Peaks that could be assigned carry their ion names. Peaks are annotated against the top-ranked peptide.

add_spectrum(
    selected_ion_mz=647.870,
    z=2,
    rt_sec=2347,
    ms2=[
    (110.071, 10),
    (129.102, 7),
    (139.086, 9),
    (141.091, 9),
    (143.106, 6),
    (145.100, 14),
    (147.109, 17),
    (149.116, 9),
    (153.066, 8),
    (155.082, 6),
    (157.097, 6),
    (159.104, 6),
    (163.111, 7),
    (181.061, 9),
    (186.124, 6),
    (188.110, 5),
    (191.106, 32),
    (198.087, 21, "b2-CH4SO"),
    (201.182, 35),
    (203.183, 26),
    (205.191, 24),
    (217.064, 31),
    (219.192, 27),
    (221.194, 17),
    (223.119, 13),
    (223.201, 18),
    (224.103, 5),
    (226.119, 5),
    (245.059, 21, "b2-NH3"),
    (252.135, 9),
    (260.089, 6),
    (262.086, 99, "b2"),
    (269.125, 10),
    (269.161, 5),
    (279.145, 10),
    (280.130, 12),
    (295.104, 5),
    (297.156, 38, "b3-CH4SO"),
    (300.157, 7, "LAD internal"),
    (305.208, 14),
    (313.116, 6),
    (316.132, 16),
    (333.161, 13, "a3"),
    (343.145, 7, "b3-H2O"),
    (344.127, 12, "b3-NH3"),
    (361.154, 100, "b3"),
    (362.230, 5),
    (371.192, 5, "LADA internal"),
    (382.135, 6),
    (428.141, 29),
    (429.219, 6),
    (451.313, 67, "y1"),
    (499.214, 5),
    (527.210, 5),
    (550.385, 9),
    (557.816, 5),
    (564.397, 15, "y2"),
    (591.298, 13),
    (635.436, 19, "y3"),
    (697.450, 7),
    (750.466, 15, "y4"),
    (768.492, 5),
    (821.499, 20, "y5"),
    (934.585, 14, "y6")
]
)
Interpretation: M(ox)NVLADALK(itraq8)
Reliability: confident
Other contenders: n/a
PTMs: oxidation on M1 and an iTRAQ 8-plex tag on K9 | Calculated monoisotopic mass: 1293.7269 Da | Intensity explained: 46% | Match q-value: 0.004

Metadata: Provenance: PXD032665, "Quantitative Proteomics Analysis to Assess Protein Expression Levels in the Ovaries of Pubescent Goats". Sample source (organism): Capra hircus. Experimental condition: strain: Anhui white goat; material: ovary; itraq mix: prepubertal and pubertal ovaries. The enzyme used for digestion was trypsin. Measurements were performed with Q Exactive HF as the instrument.